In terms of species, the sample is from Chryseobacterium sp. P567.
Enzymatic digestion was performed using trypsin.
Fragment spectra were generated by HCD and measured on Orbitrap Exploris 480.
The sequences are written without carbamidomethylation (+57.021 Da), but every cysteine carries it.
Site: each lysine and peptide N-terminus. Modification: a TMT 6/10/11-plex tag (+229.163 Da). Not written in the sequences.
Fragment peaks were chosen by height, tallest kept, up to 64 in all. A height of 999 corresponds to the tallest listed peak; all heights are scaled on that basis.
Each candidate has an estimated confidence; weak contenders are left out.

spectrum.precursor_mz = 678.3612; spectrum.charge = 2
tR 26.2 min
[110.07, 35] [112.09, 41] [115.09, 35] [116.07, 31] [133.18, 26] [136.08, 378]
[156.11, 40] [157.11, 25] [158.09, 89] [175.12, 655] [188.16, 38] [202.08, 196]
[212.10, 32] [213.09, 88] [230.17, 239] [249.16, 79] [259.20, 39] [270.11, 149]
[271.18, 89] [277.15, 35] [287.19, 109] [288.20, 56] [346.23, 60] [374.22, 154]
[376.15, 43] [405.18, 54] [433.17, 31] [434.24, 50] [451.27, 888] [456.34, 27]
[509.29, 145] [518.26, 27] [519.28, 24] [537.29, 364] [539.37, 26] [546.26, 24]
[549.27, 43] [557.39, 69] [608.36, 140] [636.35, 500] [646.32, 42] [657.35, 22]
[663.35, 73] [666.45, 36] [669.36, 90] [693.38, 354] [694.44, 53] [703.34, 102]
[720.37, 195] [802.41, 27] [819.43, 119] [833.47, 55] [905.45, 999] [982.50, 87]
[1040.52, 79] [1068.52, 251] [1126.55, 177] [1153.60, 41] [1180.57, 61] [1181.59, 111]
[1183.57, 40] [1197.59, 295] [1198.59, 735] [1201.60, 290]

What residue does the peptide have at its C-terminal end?
Arginine [R].

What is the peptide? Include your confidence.
GSYVGPDYLR, 0.99

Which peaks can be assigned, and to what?
905.45,b(7)
451.27,y(3)
175.12,y(1)
636.35,b(4)
136.08,immonium Y
537.29,b(3)
693.38,b(5)
1068.52,b(8)
230.17,tag ion
720.37,y(6)
374.22,b(2)
270.11,internal-GPD
509.29,a(3)
608.36,a(4)
819.43,y(7)
287.19,b(1)
703.34,y(6)-NH3
669.36,parent-H2O++
271.18,y(2)-NH3
158.09,y(1)-NH3
213.09,internal-PD
982.50,y(8)
1040.52,a(8)
249.16,internal-YL-CO
663.35,y(5)
346.23,a(2)
288.20,y(2)
434.24,y(3)-NH3
549.27,y(4)-NH3
376.15,internal-PDY
646.32,y(5)-NH3
112.09,immonium R-NH3
259.20,a(1)
277.15,internal-YL
433.17,internal-GPDY
802.41,y(7)-NH3
157.11,y(1)-H2O
519.28,b(3)-H2O